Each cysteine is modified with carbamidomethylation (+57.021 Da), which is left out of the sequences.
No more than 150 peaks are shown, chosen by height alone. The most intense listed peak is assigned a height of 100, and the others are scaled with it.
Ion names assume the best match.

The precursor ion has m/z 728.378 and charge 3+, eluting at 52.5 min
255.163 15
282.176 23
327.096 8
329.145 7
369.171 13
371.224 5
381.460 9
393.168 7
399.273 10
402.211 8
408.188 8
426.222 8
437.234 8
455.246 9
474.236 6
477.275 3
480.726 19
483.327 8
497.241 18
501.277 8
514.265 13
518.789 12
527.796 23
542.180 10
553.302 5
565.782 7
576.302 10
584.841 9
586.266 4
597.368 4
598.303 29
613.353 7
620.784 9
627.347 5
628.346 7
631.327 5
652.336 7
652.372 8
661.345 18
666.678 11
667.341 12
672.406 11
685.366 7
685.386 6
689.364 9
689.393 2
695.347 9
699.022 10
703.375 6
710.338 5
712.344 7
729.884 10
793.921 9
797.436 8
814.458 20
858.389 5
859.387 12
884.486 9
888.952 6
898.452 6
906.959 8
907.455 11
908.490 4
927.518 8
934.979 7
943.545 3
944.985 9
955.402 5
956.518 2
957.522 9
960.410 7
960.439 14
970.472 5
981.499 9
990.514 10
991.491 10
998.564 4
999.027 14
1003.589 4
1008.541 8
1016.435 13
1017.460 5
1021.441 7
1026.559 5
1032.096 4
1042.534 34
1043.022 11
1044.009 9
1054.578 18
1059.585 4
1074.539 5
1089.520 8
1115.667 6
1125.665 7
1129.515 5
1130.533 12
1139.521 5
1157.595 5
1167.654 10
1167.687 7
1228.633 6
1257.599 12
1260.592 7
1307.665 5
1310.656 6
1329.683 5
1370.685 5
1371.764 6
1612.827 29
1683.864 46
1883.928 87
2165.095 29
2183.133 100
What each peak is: y3 at 426.222, y5 at 598.303, y7 at 858.389, y11 at 1257.599, y12 at 1370.685, y14 at 1612.827, y15 at 1683.864, y16^2+ at 906.959, y17 at 1883.928, y18^2+ at 999.027, y19^2+ at 1042.534, b4 at 371.224, b10 at 1054.578, b10^2+ at 527.796, b11 at 1167.687, y11-NH3^2+ at 620.784, y16-NH3^2+ at 898.452, y18-NH3^2+ at 990.514, b3-H2O at 282.176, b6-H2O at 553.302, b7-H2O at 667.341, b10-H2O^2+ at 518.789, parent at 2183.133, int(KLQL) at 483.327, y16^2+ M+1 at 907.455
Proposed peptides:
1) VSLAEANKLQLGTMETANHR (confident, 99%)
Modifications: none
Elemental formula: C91H155N29O31S
Monoisotopic mass: 2182.1165 Da
Backbone bonds with an ion: 13 of 19
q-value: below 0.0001
Protein match: 4-deoxy-L-threo-5-hexosulose-uronate ketol-isomerase (kduI, A5FBZ2)
Protein positions: 143-162
Residues the ladder does not order: N7-K8, G12-T13, M14-E15, T16-A17, N18-R20

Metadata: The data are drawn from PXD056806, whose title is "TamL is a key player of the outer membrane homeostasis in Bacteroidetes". Sampled organism(s): Flavobacterium johnsoniae. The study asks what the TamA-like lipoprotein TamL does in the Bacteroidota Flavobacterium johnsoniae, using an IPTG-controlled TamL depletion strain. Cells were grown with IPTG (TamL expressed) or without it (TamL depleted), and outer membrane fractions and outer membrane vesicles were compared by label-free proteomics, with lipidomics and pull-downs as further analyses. Enzyme used for proteolysis: trypsin. Run on timsTOF Pro.